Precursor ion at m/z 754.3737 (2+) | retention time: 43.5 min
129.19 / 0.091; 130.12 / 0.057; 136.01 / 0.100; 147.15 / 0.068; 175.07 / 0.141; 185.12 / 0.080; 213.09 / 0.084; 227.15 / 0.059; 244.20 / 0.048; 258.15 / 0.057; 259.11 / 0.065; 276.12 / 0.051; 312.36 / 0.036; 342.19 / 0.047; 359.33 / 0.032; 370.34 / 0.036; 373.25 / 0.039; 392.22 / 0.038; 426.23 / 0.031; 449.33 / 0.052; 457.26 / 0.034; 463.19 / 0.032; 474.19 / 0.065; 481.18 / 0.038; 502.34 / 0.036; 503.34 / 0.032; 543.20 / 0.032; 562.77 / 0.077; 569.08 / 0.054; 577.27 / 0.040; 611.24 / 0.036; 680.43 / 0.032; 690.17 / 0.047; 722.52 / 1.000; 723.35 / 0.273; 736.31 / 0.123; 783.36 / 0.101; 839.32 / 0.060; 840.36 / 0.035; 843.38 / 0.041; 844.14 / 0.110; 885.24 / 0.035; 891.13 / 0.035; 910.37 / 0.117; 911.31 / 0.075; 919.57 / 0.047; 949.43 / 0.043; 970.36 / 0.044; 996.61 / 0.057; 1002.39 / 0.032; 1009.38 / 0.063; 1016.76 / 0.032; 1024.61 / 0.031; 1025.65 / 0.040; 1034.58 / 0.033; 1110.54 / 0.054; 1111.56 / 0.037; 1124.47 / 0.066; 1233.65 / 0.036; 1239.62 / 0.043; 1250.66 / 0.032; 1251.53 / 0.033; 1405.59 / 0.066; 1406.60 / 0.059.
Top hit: SRDDLQAVMAM(ox)VR 0.60; else SRDDLQAVM(ox)AMVR 0.30
The fragments leave the site open.
Precursor neutral mass: 1506.733 Da
Annotation (top candidate): 175.07 -> y1 | 227.15 -> b2-NH3 | 244.20 -> b2 | 342.19 -> b3-NH3 | 359.33 -> b3 | 457.26 -> b4-NH3 | 722.52 -> y6 | 723.35 -> y6 13C | 1034.58 -> y9

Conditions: The digestion used trypsin. Acquired on Orbitrap Fusion with HCD. MS2 resolution: low (0.5 m/z tolerance).